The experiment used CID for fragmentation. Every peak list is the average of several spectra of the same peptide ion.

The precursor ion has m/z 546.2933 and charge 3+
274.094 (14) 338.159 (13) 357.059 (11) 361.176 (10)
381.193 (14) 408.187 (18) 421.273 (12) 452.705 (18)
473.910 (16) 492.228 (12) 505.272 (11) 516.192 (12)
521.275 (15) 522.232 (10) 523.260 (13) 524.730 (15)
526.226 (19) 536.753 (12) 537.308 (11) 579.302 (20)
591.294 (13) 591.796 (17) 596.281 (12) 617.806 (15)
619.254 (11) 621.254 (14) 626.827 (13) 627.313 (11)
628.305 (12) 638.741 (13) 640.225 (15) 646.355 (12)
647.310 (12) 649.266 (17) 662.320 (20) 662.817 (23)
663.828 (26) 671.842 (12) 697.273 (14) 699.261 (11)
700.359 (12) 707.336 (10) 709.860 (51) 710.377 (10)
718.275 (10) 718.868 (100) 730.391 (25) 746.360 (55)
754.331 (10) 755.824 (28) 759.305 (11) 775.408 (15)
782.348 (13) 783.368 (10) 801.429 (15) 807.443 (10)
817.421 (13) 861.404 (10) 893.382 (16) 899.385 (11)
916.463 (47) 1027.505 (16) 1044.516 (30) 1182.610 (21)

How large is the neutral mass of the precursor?
Applying (m/z − 1.00728) × 3 yields 1635.858 Da.

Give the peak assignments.
746.36 -> y8, 916.46 -> y10 +GL, 1044.52 -> y11 +Q, 591.29 -> y12++ +H, 626.83 -> y13++ +A, 662.32 -> y14++ +A, 718.87 -> y15++ +L, 775.41 -> y16++ +L, 1027.51 -> y11-NH3, 617.81 -> y13-H2O++, 709.86 -> y15-H2O++, 381.19 -> b8-NH3++, 591.80 -> y12++ 13C, 662.82 -> y14++ 13C

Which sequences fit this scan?
SLLAAHQGLGSPDSGVK, 99%

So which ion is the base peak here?
The peak at m/z 718.868 comes from y15++, that is, the last 15 residues (LAAHQGLGSPDSGVK), charge 2+.

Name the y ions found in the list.
y8, y10, y11, y12, y13, y14, y15 and y16.

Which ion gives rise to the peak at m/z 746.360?
The ion at m/z 746.360 is y8, corresponding to the last 8 residues (GSPDSGVK), charge 1+.